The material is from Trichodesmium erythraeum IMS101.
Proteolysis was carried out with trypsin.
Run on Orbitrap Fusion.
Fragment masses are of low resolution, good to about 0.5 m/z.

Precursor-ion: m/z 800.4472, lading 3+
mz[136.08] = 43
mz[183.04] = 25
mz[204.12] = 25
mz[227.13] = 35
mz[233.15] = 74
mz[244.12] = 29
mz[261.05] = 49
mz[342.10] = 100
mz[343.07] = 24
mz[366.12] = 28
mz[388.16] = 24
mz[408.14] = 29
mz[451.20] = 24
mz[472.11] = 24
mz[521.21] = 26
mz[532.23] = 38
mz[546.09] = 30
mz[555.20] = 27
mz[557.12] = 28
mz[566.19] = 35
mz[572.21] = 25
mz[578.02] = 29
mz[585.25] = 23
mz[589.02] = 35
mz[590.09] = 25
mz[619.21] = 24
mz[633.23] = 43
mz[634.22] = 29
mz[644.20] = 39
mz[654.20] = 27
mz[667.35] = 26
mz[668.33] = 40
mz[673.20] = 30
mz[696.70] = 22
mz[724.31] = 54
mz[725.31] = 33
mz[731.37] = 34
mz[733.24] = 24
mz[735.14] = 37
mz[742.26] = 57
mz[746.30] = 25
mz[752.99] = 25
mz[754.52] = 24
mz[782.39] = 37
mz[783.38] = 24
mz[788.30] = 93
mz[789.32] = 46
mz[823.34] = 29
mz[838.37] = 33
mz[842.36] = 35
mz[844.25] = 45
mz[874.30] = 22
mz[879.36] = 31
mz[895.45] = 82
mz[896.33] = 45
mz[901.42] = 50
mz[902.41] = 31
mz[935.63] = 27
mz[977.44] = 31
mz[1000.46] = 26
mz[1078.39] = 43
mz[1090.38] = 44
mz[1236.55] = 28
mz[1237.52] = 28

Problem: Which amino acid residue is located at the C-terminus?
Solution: Residue: lysine (K).

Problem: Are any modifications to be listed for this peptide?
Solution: Yes: oxidation on M17.

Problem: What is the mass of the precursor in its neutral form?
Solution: Result 2398.320 Da; calc: (m/z − 1.00728) × 3.

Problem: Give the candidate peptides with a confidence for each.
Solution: KLAELINLPEDYVIGPM(ox)VAIGK
How sure: 0.99

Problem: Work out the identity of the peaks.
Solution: immonium Y at 136.08, y2 at 204.12, y5++ at 244.12, y7++ at 366.12, y4 at 388.16, y9++ at 451.20, b5 at 555.20, b11++ at 619.21, b6 at 668.33, y7 at 731.37, y14++ at 752.99, b7 at 782.39, y8 at 788.30, y8 M+1 at 789.32, b8 at 895.45, b8 M+1 at 896.33, y9 at 901.42, y9 M+1 at 902.41, y10 at 1000.46, b11 at 1236.55, b11 M+1 at 1237.52

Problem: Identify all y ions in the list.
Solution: y2, y4, y5, y7, y8, y9, y10 and y14.

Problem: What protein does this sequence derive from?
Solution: Nitroreductase (Tery_2657, Q111H3), residues 156 to 177.

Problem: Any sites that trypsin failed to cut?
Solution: Cleavage did not occur after K1; the total is 1.

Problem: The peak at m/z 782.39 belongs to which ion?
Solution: Peak m/z 782.39 -> b7: the first 7 residues (KLAELIN), charge 1+.